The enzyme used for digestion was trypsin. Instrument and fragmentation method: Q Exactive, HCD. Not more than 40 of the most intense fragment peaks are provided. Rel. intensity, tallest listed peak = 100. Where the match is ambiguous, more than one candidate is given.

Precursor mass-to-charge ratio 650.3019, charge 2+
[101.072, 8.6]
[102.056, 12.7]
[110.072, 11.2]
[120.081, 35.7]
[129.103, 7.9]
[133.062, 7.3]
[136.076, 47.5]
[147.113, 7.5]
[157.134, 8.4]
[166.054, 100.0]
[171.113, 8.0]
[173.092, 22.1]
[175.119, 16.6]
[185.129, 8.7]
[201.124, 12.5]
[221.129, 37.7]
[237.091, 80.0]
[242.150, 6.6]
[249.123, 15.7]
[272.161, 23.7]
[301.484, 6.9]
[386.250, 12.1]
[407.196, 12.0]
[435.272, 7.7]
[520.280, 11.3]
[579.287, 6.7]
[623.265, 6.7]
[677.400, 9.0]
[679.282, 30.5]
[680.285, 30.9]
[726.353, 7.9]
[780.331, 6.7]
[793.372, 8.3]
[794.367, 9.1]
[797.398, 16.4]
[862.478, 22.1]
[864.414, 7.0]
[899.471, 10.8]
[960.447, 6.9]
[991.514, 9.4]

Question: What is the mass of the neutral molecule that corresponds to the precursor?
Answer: Using (m/z − 1.00728) × 2, the mass is 1298.589 Da.

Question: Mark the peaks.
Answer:
ion	m/z
y1	166.054
y2	237.091
y4	407.196
y5	520.280
b2	249.123
b6	780.331
y2-CH4SO	173.092
a2	221.129
internal LA-CO	157.134
internal LG	171.113
internal LA	185.129
internal GLA	242.150
imm. E	102.056
imm. F	120.081

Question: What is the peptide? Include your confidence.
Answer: TFEEC[Carbamidomethyl]ILGLAM[Oxidation]
Confidence in the match: 0.99

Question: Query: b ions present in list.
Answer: b2 and b6.

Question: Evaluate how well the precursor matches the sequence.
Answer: The deviation from the calculated m/z of 650.3016 is +0.5 ppm.

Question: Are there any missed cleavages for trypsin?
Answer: Zero.

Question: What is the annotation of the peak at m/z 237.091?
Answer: That's y2 at m/z 237.091, in other words the last 2 residues (AM), charge 1+.